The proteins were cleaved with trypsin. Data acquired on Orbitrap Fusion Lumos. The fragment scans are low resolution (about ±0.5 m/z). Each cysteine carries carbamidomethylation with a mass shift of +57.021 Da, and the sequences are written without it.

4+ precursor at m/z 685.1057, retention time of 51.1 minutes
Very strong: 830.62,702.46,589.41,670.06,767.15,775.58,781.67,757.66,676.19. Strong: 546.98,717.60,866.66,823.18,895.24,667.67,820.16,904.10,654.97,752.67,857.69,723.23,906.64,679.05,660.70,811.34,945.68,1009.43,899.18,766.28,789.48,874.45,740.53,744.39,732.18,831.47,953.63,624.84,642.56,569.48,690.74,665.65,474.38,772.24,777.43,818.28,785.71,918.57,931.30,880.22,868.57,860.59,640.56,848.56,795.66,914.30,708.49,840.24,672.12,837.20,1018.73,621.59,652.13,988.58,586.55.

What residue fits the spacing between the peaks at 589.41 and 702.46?
The two peaks differ by 113.05; this matches leucine or isoleucine (L/I), residue mass 113.08.

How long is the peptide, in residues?
A total of 25 residues.

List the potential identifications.
QTPPVRNLHQSGFSLSGTQIDEGIR, confident, 99%

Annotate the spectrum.
474.38 = y4+, 586.55 = b10++, 589.41 = y5+, 702.46 = y6+, 732.18 = b13++, 740.53 = y14++, 830.62 = y7+, 831.47 = y7+ isotope, 837.20 = y23+++, 904.10 = b17++, 906.64 = b8+, 988.58 = y9+, 1018.73 = b19++

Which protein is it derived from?
Dihydropyrimidinase-related protein 3 isoform X1 (DPYSL3, A0A6J0UNJ9), residues 627 to 651.

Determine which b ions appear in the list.
b8, b10, b13, b17 and b19.

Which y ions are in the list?
y4, y5, y6, y7, y9, y14 and y23.

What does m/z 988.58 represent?
m/z 988.58 corresponds to y9+, i.e. the last 9 residues (GTQIDEGIR), charge 1+.